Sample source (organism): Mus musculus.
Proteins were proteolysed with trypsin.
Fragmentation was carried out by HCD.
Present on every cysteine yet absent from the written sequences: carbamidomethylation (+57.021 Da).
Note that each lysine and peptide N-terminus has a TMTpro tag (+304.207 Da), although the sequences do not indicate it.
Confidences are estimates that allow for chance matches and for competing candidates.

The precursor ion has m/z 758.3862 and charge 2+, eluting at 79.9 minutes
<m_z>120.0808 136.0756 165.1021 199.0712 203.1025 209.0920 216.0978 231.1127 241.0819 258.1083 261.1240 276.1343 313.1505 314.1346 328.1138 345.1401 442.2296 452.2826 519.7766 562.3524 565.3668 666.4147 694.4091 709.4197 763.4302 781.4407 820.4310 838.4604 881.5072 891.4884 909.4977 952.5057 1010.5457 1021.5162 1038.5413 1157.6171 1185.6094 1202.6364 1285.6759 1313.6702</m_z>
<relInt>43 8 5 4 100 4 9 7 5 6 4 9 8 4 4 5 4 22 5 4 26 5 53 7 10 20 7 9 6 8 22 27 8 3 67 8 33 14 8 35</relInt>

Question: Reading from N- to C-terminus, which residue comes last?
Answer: The residue is serine (S).

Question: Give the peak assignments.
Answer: {"203.1025": "y(2) +PS", "452.2826": "b(1) +F", "565.3668": "b(2) +L", "694.4091": "b(3) +E", "781.4407": "b(4) +S", "909.4977": "b(5) +Q", "1038.5413": "b(6) +E", "1185.6094": "b(7) +F", "1313.6702": "b(8) +Q", "313.1505": "y(3)-H2O", "314.1346": "y(3)-NH3", "763.4302": "b(4)-H2O", "891.4884": "b(5)-H2O", "1021.5162": "b(6)-NH3", "666.4147": "a(3)", "881.5072": "a(5)", "1010.5457": "a(6)", "1157.6171": "a(7)", "1285.6759": "a(8)", "216.0978": "int SQ", "258.1083": "int QE", "276.1343": "int FQ", "345.1401": "int ESQ", "120.0808": "imm(F)"}

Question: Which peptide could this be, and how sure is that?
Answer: FLESQEFQPS, 99%

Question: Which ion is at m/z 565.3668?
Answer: Identity of m/z 565.3668: b(2) - the first 2 residues (FL), charge 1+.

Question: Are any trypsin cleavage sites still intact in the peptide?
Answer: None.

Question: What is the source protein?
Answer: Serine/threonine-protein phosphatase 2A 56 kDa regulatory subunit epsilon isoform (Ppp2r5e, Q61151), residues 161 to 170.